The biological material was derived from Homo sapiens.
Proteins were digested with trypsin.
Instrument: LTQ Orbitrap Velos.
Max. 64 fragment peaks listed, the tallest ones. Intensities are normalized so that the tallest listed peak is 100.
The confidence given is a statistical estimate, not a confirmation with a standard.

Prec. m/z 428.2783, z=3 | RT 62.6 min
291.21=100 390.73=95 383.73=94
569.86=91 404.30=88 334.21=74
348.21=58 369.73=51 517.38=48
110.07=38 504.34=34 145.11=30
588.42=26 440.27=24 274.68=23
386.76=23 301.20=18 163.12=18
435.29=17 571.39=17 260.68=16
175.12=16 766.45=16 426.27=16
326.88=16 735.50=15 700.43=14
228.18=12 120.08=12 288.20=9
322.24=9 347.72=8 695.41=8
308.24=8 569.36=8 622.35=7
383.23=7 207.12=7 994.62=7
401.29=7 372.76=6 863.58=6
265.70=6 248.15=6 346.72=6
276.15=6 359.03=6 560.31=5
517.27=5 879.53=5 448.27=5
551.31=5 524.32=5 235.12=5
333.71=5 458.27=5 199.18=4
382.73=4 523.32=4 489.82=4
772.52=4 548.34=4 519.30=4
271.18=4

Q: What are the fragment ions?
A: y1+ (291.21), y2+ (404.30), y3+ (517.38), y4+ (588.42), y6++ (504.34), b1+ (276.15), b2+ (548.34), b2++ (274.68), b3+ (695.41), b3++ (348.21), b4+ (766.45), b4++ (383.73), b5+ (879.53), b5++ (440.27), y4-NH3+ (571.39), a1+ (248.15), immonium F (120.08), whole tag (145.11)

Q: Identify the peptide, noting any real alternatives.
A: [+144.1021]-MK[+144.1021]FALLK[+144.1021] - very strong, 99%